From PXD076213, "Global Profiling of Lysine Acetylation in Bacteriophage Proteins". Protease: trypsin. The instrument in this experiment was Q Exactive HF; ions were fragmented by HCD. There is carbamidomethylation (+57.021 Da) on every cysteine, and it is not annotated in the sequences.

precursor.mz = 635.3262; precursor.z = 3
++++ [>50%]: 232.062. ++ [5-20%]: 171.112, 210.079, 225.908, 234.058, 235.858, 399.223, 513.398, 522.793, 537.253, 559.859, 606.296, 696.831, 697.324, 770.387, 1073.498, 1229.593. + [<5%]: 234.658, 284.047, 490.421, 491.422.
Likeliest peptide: LGVEIYGVSTDTHFTHK
Estimated probability: 90%
Next best: none
Molecular formula: C86H130N22O27 | Precursor mass error: +4.8 ppm | Intensity explained: 29% | Precursor neutral mass: 1902.957 Da
Peak labels: 770.387 is y6, 1073.498 is y9 +STD, 537.253 is y9²⁺, 1229.593 is y11 +GV, 696.831 is y12²⁺ +Y, 171.112 is b2 +LG, 399.223 is b4 +VE, 606.296 is y11-H2O²⁺